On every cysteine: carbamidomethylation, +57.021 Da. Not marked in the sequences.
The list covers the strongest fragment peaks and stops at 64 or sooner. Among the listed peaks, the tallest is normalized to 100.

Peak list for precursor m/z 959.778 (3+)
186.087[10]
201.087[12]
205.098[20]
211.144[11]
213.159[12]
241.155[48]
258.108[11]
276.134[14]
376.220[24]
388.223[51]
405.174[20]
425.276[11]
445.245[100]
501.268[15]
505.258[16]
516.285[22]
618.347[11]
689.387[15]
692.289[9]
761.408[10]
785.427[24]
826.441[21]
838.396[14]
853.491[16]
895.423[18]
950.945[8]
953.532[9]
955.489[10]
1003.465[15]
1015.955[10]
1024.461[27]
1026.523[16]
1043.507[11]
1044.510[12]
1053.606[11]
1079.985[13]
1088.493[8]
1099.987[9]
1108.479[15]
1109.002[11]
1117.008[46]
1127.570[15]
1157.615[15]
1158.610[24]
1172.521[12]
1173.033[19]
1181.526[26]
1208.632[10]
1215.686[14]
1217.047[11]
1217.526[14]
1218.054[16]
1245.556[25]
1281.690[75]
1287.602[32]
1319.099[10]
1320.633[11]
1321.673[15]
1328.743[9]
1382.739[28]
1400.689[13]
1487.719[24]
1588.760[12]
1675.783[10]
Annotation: 186.087 internal-GQ, 201.087 internal-AE, 205.098 internal-FG, 213.159 a2, 241.155 b2, 258.108 internal-QE, 276.134 internal-FGA, 376.220 y3, 388.223 b3, 405.174 internal-FGAE, 445.245 b4, 505.258 y4, 516.285 b5, 618.347 y5, 689.387 y6, 826.441 y7, 838.396 y15^2, 895.423 y16^2, 950.945 y17-H2O^2, 955.489 y8, 1015.955 y18-NH3^2, 1024.461 y18^2, 1026.523 y9, 1079.985 y19-NH3^2, 1088.493 b10, 1117.008 y20^2, 1127.570 y10, 1172.521 y21-H2O^2, 1173.033 y21-H2O^2+i, 1181.526 y21^2, 1217.047 y22^2, 1245.556 y23^2, 1287.602 y11, 1319.099 y24^2, 1400.689 y12, 1487.719 y13, 1588.760 y14, 1675.783 y15
Suggested sequence: [Formyl]-LVFGAEGQEENSTSICTAEHALETQK
Reliability: 0.90
PTMs: formylation on the N-terminus
Elemental formula: C120H189N33O47S
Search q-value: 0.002
Protein: Sulfide-quinone reductase (sqr, O67931)
Position in protein: 109-134
Stretches of unproven order: L1-V2, G7-Q8, T24-K26

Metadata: Origin (species): Aquifex aeolicus. Conditions of this sample: strain: VF5; material: cells; medium: SME mineral medium with thiosulfate under H2/CO2; time: late exponential phase; extract: total protein extract (5% SDS), S-Trap digestion. Enzyme: trypsin. MS instrument: Q Exactive | fragmentation: HCD.